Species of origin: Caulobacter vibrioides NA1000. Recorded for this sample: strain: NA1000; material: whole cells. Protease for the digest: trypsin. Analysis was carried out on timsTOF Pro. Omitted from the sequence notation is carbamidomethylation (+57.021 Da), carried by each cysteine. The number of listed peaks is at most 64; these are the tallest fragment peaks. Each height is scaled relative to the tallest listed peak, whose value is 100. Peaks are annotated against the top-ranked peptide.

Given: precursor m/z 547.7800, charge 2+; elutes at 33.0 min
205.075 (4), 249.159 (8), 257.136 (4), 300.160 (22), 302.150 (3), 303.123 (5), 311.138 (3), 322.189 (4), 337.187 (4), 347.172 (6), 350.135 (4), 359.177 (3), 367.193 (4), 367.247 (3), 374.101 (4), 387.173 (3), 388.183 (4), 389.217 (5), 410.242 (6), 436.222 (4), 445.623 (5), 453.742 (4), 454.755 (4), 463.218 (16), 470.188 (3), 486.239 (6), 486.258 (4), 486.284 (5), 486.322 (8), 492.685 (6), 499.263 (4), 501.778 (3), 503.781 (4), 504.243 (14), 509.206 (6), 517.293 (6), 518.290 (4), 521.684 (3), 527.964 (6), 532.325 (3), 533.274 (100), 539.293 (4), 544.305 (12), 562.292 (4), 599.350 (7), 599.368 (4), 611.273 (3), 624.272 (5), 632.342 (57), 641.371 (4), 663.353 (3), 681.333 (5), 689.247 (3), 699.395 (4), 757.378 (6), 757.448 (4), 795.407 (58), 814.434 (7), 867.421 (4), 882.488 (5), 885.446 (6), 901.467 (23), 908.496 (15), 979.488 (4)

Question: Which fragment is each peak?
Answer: 300.160 (b3), 347.172 (y3-H2O), 387.173 (internal-PASM), 436.222 (y4), 454.755 (y8²⁺), 463.218 (b4), 533.274 (y5), 562.292 (b5), 632.342 (y6), 795.407 (y7), 908.496 (y8)

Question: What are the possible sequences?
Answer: DALYVPASMK
Match confidence: 99%

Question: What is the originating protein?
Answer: Magnesium and cobalt efflux protein CorC (corC, A0A0H3C4D4), residues 143 to 152.

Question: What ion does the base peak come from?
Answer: The peak at m/z 533.274 is y5: the last 5 residues (PASMK), charge 1+.

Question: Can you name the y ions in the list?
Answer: y4, y5, y6, y7 and y8.